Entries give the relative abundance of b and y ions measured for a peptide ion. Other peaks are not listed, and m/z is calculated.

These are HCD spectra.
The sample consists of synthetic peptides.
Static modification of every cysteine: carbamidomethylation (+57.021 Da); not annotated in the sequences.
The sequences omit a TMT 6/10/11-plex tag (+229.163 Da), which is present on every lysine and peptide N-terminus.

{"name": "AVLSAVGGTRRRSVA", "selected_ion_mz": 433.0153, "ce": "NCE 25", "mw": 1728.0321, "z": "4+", "m_z": [353.544, 377.223, 400.276, 406.234, 433.268, 480.278, 513.360, 529.812, 565.331, 608.847, 671.429], "int": [10, 10, 40, 30, 999, 40, 20, 30, 20, 40, 20], "annotation": ["y10+++", "y11+++", "b2", "y12+++", "b11+++", "y9++", "b3", "y10++", "y11++", "y12++", "b5"]}

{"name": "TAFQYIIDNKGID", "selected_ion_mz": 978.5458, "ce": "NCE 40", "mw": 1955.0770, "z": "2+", "m_z": [331.218, 402.255, 549.323, 661.408, 677.382, 775.451, 840.445, 855.485, 890.478, 953.529, 1003.562, 1066.613, 1116.646, 1181.640, 1279.710], "int": [799, 919, 629, 330, 999, 579, 839, 100, 240, 340, 190, 80, 70, 180, 80], "annotation": ["b1", "b2", "b3", "y4", "b4", "y5", "b5", "b11++", "y6", "b6", "y7", "b7", "y8", "b8", "y9"]}

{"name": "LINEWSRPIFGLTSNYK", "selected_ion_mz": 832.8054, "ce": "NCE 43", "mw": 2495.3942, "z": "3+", "m_z": [343.254, 376.276, 456.338, 539.339, 564.822, 570.381, 636.363, 653.382, 699.424, 740.414, 771.935, 841.462, 885.503, 899.496, 954.546, 972.535, 979.539, 1011.567, 1158.636, 1368.772], "int": [999, 400, 330, 180, 50, 250, 30, 130, 450, 170, 30, 150, 150, 60, 50, 90, 30, 100, 70, 70], "annotation": ["b1", "y1", "b2", "y2", "b7++", "b3", "y9++", "y3", "b4", "y4", "b11++", "y5", "b5", "y13++", "y6", "b6", "b15++", "y7", "y8", "y10"]}

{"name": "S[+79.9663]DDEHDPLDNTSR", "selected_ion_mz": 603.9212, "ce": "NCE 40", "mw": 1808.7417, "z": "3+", "m_z": [175.119, 262.151, 363.199, 397.169, 401.706, 447.166, 477.242, 504.679, 512.195, 592.269, 627.222, 705.353, 756.265, 802.405, 917.432], "int": [420, 60, 60, 50, 60, 140, 480, 160, 60, 340, 270, 220, 300, 999, 100], "annotation": ["y1", "y2", "y3", "b1", "y7++", "b5++", "y4", "b6++", "b2", "y5", "b3", "y6", "b4", "y7", "y8"]}

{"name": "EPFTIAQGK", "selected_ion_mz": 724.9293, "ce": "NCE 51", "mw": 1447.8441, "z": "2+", "m_z": [359.213, 376.276, 433.297, 456.266, 561.356, 603.334, 632.393, 704.382, 745.477, 817.466, 846.525], "int": [999, 180, 340, 250, 110, 240, 160, 160, 30, 30, 30], "annotation": ["b1", "y1", "y2", "b2", "y3", "b3", "y4", "b4", "y5", "b5", "y6"]}

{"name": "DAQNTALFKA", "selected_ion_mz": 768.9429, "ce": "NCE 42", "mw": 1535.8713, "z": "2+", "m_z": [345.197, 416.234, 447.313, 544.293, 594.381, 658.336, 707.465, 759.383, 830.421, 943.505, 993.593, 1090.573], "int": [999, 450, 350, 519, 450, 500, 290, 719, 939, 569, 130, 240], "annotation": ["b1", "b2", "y2", "b3", "y3", "b4", "y4", "b5", "b6", "b7", "y7", "b8"]}

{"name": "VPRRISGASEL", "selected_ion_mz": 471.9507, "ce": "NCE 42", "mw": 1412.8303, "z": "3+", "m_z": [132.102, 291.700, 329.239, 369.750, 426.291, 469.809, 498.319, 533.838, 577.354, 582.393, 641.875], "int": [999, 70, 599, 100, 40, 90, 450, 300, 210, 60, 140], "annotation": ["y1", "b3++", "b1", "b4++", "b2", "b6++", "b7++", "b8++", "b9++", "b3", "b10++"]}

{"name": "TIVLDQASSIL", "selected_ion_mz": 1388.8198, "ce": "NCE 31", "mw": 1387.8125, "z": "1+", "m_z": [331.218, 332.218, 444.302, 543.370, 656.454, 771.481, 899.540, 970.577, 1057.609, 1144.641, 1257.725], "int": [400, 80, 999, 360, 200, 579, 250, 240, 130, 130, 90], "annotation": ["b1", "y3", "b2", "b3", "b4", "b5", "b6", "b7", "b8", "b9", "b10"]}

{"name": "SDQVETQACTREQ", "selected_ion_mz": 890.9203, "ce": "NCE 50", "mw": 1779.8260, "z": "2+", "m_z": [147.076, 276.119, 317.202, 432.229, 560.288, 659.356, 693.298, 764.336, 788.399, 889.446, 993.442, 1017.505], "int": [80, 20, 180, 999, 539, 180, 10, 20, 140, 40, 10, 20], "annotation": ["y1", "y2", "b1", "b2", "b3", "b4", "y5", "y6", "b5", "b6", "y8", "b7"]}

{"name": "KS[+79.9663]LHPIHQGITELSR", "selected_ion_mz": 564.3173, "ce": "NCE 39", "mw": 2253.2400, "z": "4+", "m_z": [175.119, 262.151, 294.218, 303.166, 335.528, 367.879, 375.235, 377.717, 385.216, 405.574, 434.259, 451.260, 452.248, 493.946, 502.788, 504.278, 512.953, 520.778, 550.648, 551.315, 587.428, 605.325, 607.857, 625.846, 676.386, 694.376, 718.409, 740.416, 775.431, 903.489, 1040.548, 1250.685], "int": [519, 120, 130, 20, 40, 40, 440, 180, 20, 20, 70, 110, 20, 140, 949, 300, 250, 500, 50, 130, 90, 799, 470, 110, 150, 30, 200, 30, 999, 370, 110, 30], "annotation": ["y1", "y2", "b1++", "y5++", "b4+++", "b5+++", "y3", "b2++", "y10+++", "b6+++", "b3++", "b7+++", "y8++", "b8+++", "b4++", "y4", "b9+++", "y9++", "b10+++", "b5++", "b1", "y5", "b6++", "y11++", "b7++", "y12++", "y6", "b8++", "y7", "y8", "y9", "y11"]}